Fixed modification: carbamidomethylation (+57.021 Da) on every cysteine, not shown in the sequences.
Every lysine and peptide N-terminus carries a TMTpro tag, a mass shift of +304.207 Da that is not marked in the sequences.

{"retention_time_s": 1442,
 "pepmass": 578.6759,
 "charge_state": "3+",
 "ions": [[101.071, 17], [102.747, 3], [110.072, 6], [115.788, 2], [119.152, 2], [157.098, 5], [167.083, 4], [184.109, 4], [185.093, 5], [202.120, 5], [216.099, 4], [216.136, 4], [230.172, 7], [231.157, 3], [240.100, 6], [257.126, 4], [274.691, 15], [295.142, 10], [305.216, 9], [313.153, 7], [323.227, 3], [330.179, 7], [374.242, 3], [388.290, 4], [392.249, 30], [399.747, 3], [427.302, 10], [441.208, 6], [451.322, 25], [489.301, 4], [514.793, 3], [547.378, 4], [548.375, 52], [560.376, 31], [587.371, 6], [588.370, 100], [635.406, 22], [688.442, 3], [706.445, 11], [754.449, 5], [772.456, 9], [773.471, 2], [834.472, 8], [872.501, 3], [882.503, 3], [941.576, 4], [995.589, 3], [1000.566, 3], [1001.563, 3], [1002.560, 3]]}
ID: SPVPSQQASPK
Probability correct: 99%
Mods: only the fixed ones | Elemental formula: C64[13C]14H130N16[15N]4O23 | Calculated mass: 1732.9969 Da | Share of listed intensity explained: 76% | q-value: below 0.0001 | Protein match: Protein piccolo (Pclo, Q9QYX7) | Position in protein: 617-627 | Neutral mass: 1733.006 Da
What each peak is: 101.071 (immonium Q), 157.098 (PS-28 internal), 167.083 (PS-18 internal), 185.093 (PS internal), 216.099 (SQ internal), 257.126 (QQ internal), 274.691 (y2(2+)), 295.142 (PSQ-18 internal), 305.216 (cleaved tag), 313.153 (PSQ internal), 392.249 (b1), 441.208 (PSQQ internal), 451.322 (y1), 489.301 (b2), 548.375 (y2), 560.376 (a3), 588.370 (b3), 635.406 (y3), 706.445 (y4), 754.449 (b5-18), 772.456 (b5), 882.503 (b6-18)

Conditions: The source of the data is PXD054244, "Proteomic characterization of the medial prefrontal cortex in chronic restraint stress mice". Biological source: Mus musculus. Medial prefrontal cortex lysed in SDS buffer with protease inhibitors, reduced with DTT, alkylated with iodoacetamide, acetone precipitated, digested, TMT labelled; LC-MS/MS on Orbitrap Fusion Lumos. The protein sample was treated with trypsin for digestion. Instrument used: Orbitrap Fusion Lumos.